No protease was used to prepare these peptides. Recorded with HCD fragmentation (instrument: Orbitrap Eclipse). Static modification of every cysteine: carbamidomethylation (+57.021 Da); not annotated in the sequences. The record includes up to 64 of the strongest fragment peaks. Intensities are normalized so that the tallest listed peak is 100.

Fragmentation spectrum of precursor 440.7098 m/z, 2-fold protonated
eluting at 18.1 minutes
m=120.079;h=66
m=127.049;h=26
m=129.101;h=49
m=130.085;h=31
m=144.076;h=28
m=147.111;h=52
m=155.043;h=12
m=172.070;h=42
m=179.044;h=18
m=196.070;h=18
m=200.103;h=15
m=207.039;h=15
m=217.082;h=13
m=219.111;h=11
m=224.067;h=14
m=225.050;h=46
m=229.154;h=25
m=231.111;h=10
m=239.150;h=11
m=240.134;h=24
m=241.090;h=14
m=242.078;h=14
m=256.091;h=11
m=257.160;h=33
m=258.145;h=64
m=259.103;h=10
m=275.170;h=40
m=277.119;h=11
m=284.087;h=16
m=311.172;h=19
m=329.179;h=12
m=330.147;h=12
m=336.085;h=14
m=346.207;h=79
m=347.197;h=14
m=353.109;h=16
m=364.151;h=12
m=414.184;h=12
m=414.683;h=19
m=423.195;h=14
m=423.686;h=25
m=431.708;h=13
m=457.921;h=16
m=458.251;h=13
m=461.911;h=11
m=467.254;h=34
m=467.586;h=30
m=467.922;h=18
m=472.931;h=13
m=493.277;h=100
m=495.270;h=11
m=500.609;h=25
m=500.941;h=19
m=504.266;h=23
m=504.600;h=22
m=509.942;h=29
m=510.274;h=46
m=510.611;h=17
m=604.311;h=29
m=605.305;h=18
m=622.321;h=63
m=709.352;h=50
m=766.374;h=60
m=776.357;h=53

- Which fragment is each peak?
  147.111 y1 +K | 275.170 y2 +Q | 346.207 y3 +A | 493.277 y4 +F | 622.321 y5 +E | 709.352 y6 +S | 766.374 y7 +G | 172.070 b2 +NG | 259.103 b3 +S | 129.101 y1-H2O | 130.085 y1-NH3 | 257.160 y2-H2O | 258.145 y2-NH3 | 329.179 y3-NH3 | 604.311 y5-H2O | 155.043 b2-NH3 | 241.090 b3-H2O | 242.078 b3-NH3 | 144.076 a2 | 231.111 a3 | 431.708 parent-H2O++ | 200.103 int(AQ) | 217.082 int(SE) | 219.111 int(FA) | 277.119 int(EF) | 364.151 int(SEF) | 120.079 F immonium

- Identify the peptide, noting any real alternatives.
  NGSEFAQK 99%

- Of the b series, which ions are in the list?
  b2 and b3.